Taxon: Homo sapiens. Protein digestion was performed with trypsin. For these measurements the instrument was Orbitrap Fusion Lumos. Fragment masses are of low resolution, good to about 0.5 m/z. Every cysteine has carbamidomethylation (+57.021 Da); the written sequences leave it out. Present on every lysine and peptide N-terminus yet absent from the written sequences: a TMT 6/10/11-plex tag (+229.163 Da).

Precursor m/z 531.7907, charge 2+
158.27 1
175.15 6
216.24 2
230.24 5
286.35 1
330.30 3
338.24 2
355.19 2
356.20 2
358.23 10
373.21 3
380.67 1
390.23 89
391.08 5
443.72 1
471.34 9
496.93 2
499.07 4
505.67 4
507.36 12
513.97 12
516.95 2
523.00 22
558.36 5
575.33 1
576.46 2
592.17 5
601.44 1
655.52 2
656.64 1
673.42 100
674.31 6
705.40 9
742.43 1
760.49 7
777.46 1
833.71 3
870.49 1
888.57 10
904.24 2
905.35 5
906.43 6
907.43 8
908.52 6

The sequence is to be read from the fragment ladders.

Precursor (2+) at m/z 531.7907: neutral mass 1061.567 Da.

Reading from the C-terminal end, the y series starts at water plus a proton (19.018):
y1 175.15: +156.13 = R
y3 390.23: +215.08 = a gap, perhaps N + T, or Q + S
y5 592.17: +201.94 = a gap, perhaps A + M, or D + S, or T + T
y6 705.40: +113.23 = L/I
Going from the last y ion to the whole peptide (MH+): 357.17 = Q with the terminal +229.16

From a start of one proton (1.007), the b ions read from the N-terminal end:
b1 358.23: +357.22 = Q with the terminal +229.16
b2 471.34: +113.11 = L/I
b3 558.36: +87.02 = S
b4 673.42: +115.06 = D
b5 760.49: +87.07 = S
b6 888.57: +128.08 = Q
Gap from the last b ion to MH+ - H2O: 155.99 = R

The sequence assigned to this spectrum is QLSDSQR, and its computed mass is 1061.567 Da. The masses do not tell L from I, so that choice is not read from the ladders.

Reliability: confident
Fragment ions: [(175.15, "y(1)"), (390.23, "y(3)"), (592.17, "y(5)"), (705.40, "y(6)"), (358.23, "b(1)"), (471.34, "b(2)"), (558.36, "b(3)"), (673.42, "b(4)"), (760.49, "b(5)"), (888.57, "b(6)"), (373.21, "y(3)-NH3"), (655.52, "b(4)-H2O"), (742.43, "b(5)-H2O"), (870.49, "b(6)-H2O"), (330.30, "a(1)"), (523.00, "precursor-H2O++"), (391.08, "y(3) isotope"), (656.64, "b(4)-H2O isotope"), (674.31, "b(4) isotope")]